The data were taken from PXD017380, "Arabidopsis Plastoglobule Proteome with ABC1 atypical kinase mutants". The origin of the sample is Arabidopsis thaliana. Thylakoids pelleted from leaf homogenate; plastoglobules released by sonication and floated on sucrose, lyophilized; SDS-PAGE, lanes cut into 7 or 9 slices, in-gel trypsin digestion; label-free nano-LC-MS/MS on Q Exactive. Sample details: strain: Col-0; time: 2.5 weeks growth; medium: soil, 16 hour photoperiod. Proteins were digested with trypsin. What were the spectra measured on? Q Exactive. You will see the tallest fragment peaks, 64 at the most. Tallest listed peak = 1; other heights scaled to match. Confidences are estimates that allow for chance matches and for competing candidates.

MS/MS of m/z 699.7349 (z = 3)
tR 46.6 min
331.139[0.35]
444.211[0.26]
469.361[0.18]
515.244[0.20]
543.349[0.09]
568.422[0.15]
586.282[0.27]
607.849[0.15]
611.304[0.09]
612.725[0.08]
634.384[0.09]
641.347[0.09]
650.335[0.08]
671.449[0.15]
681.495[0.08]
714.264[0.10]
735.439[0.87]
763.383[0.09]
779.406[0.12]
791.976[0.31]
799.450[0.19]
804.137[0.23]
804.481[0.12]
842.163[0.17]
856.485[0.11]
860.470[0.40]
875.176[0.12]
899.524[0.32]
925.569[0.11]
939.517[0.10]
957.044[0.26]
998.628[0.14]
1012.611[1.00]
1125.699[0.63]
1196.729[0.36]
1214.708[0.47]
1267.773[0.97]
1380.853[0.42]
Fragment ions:
ion	m/z
internal LDSQ	444.211
b5	515.244
y5	543.349
y11++	607.849
b6-NH3	611.304
y6	671.449
y14++	735.439
y15++	791.976
y17++	899.524
b18-NH3++	939.517
y18++	957.044
y9	998.628
y11	1214.708
Suggested sequence: ALDSQIAALSEDIVKKVLPS
How sure: 90%
Lower-ranked matches: nothing close
Formula: C93H161N23O31; Calculated monoisotopic mass: 2096.1729 Da; Precursor mass error: +4.8 ppm; Bond coverage: 8 of 19; Precursor neutral mass: 2096.183 Da; Order not fixed by the main ion series: A1-L2, S4-Q5, A7-L9, S10-E11, D12-V14, K16-S20